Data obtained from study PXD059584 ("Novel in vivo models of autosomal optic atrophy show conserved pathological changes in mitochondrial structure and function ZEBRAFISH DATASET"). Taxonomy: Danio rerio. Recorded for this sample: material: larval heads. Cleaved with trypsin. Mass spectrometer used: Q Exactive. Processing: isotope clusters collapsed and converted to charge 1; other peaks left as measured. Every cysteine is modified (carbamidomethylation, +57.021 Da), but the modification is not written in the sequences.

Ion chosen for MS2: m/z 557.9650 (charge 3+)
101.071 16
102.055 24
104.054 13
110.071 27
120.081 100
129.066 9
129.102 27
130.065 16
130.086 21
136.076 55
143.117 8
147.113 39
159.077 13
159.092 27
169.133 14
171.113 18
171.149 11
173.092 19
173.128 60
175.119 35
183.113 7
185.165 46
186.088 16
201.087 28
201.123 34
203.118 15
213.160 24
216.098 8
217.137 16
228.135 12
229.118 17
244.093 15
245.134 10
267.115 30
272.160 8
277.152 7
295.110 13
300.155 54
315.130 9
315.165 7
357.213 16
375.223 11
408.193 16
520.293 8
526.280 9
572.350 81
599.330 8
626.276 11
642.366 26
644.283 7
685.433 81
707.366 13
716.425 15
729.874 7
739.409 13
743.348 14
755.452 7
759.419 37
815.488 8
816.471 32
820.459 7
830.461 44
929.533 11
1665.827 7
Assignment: SINAEEVVAGDLVEVK - 0.99
Modified residues: none
Chemical formula: C72H122N18O27
Monoisotopic mass: 1670.8727 Da
Bond coverage: 8 of 15
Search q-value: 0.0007
Protein: Sodium/potassium-transporting ATPase subunit alpha (atp1a1a.4, Q90X33)
Organism: Danio rerio
Neutral mass: 1670.873 Da
Residues the ladder does not order: S1-I2, A4-E6, G10-V13, E14-V15
Assignments: 147.11 [y1] | 375.22 [y3] | 759.42 [y7] | 830.46 [y8] | 929.53 [y9] | 201.12 [b2] | 315.17 [b3] | 644.28 [b6] | 743.35 [b7] | 129.10 [y1-H2O] | 130.09 [y1-NH3] | 357.21 [y3-H2O] | 183.11 [b2-H2O] | 626.28 [b6-H2O] | 173.13 [a2] | 228.14 [internal VAG] | 244.09 [internal AGD] | 315.13 [internal NAE] | 102.06 [imm E]